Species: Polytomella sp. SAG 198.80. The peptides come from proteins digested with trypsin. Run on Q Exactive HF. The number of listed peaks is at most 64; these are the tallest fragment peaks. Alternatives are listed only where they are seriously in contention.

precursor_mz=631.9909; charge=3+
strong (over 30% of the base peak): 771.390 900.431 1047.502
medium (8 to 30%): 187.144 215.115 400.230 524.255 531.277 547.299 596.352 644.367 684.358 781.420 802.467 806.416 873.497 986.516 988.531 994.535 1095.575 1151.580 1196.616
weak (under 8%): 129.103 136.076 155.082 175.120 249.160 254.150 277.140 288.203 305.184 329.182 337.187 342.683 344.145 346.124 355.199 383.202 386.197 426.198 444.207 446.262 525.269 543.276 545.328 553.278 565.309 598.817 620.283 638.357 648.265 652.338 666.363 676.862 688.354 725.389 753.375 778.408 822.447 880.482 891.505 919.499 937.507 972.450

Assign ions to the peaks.
900.431 b9, 531.277 y5, 1196.616 y12, 994.535 y10, 1095.575 y11, 644.367 y6, 781.420 y7, 725.389 y15²⁺, 598.817 y12²⁺, 937.507 y9, 346.124 int DET, 919.499 y9-H2O, 880.482 y8, 254.150 int PGV, 344.145 b3, 355.199 int TPGV, 129.103 y1-H2O, 305.184 y3, 676.862 y14²⁺

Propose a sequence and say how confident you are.
* VDETPGVTTGGVHLPESAK, 0.99

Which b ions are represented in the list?
b3 and b9.

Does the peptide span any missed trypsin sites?
Missed sites: 0.